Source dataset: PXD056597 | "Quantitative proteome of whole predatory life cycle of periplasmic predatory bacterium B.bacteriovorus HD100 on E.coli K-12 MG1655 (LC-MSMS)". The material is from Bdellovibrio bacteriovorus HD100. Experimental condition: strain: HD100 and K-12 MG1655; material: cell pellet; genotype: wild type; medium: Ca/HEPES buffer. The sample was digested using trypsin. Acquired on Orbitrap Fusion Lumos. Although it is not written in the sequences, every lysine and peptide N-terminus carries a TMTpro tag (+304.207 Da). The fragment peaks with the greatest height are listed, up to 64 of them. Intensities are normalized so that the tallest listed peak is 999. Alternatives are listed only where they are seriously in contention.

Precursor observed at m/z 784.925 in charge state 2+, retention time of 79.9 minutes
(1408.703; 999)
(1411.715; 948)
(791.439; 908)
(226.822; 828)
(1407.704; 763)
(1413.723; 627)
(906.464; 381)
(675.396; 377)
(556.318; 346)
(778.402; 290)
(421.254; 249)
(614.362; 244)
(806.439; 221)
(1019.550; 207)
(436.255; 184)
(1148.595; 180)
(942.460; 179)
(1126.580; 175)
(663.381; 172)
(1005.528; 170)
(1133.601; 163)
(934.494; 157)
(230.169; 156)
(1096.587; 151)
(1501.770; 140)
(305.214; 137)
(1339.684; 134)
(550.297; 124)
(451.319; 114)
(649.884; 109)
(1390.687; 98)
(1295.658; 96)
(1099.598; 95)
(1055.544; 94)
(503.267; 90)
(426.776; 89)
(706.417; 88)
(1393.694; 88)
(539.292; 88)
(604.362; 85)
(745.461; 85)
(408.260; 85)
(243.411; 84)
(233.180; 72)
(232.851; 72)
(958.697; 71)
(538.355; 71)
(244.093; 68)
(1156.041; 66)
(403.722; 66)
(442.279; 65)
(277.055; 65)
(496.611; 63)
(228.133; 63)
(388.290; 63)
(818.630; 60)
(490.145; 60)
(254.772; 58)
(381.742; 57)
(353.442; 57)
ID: MNLDQLEFVR (0.99)
Modifications: only the fixed ones
Molecular formula: C63[13C]7H114N16[15N]2O20S
Bond coverage: 8 of 9
Protein match: Transcriptional regulator, LysR family (yfeR, Q6MHM5)
Location: 1-10
Organism: Bdellovibrio bacteriovorus
Fragment annotation: 791.439 y6+; 906.464 b5+; 778.402 b4+; 421.254 y3+; 1019.550 b6+; 436.255 b1+; 1148.595 b7+; 663.381 b3+; 1133.601 y9+; 305.214 tag ion; 550.297 b2+; 1295.658 b8+; 408.260 a1+
Probably mixed in: KDFLDALGAEEPGLNR, charge 3, m/z 785.10; its peaks: 556.318 y5+; 942.460 y9+; 1055.544 y10+; 1126.580 y11+; 1501.770 y14+